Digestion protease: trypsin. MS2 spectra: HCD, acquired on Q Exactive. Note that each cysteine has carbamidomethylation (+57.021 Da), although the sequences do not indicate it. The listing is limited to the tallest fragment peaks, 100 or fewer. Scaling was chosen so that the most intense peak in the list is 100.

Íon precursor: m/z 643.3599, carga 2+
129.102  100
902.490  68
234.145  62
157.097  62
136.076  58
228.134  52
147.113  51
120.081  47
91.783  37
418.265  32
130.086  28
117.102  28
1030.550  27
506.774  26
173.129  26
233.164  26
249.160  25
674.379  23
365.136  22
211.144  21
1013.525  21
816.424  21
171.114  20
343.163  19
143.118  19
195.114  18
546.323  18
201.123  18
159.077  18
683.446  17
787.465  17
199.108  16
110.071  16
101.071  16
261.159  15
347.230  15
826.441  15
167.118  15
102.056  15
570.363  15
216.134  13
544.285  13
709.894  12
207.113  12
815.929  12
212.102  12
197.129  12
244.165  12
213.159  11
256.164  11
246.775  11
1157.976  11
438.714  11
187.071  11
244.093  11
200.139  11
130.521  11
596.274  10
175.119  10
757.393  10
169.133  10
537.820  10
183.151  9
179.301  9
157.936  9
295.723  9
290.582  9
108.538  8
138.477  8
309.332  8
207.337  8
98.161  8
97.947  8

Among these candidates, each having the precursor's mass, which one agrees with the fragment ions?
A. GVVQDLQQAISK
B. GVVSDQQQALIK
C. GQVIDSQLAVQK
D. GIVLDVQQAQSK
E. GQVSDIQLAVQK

A, peptide GVVQDLQQAISK. Count the b and y ions that match: 11 for A, 4 for B, 1 for C, 3 for D and 1 for E.

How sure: 99%
Annotated peaks: {"147.113": "y1", "234.145": "y2", "347.230": "y3", "418.265": "y4", "546.323": "y5", "674.379": "y6", "787.465": "y7", "902.490": "y8", "1030.550": "y9", "157.097": "b2", "256.164": "b3", "130.086": "y1-NH3", "216.134": "y2-H2O", "1013.525": "y9-NH3", "506.774": "y9-H2O^2", "129.102": "a2", "101.071": "immonium Q"}